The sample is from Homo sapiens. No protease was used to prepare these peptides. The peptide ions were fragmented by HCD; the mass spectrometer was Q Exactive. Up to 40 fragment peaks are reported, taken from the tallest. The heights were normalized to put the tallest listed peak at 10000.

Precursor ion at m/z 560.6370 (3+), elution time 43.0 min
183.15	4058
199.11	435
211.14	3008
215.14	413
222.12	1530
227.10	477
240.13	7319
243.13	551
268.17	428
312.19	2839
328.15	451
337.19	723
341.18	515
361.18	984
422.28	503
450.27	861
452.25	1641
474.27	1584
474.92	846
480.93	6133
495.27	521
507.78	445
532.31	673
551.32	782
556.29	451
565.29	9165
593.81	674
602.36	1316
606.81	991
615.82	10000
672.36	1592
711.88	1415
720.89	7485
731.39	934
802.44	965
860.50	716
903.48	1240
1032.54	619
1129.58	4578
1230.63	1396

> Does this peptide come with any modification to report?
Yes. To report: cyclisation to pyroglutamate on the N-terminus.

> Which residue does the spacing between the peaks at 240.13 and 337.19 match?
Spacing 97.06 -> proline (P), residue mass 97.05.

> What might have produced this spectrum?
(pyro)-QKPITPETAEKLARD
Est. probability: 99%

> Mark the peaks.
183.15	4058 internal PI-CO
199.11	435 internal TP
211.14	3008 internal PI
215.14	413 internal IT
222.12	1530 b2-H2O
227.10	477 internal PE
240.13	7319 b2
243.13	551 ?
268.17	428 ?
312.19	2839 internal PIT
328.15	451 internal TPE
337.19	723 b3
341.18	515 ?
361.18	984 y3
422.28	503 a4
450.27	861 b4
452.25	1641 y8++
474.27	1584 y4
474.92	846 ?
480.93	6133 y13+++
495.27	521 ?
507.78	445 ?
532.31	673 ?
551.32	782 b5
556.29	451 y10-H2O++
565.29	9165 y10++
593.81	674 ?
602.36	1316 y5
606.81	991 y11-H2O++
615.82	10000 y11++
672.36	1592 y12++
711.88	1415 y13-H2O++
720.89	7485 y13++
731.39	934 ?
802.44	965 y7
860.50	716 ?
903.48	1240 y8
1032.54	619 y9
1129.58	4578 y10
1230.63	1396 y11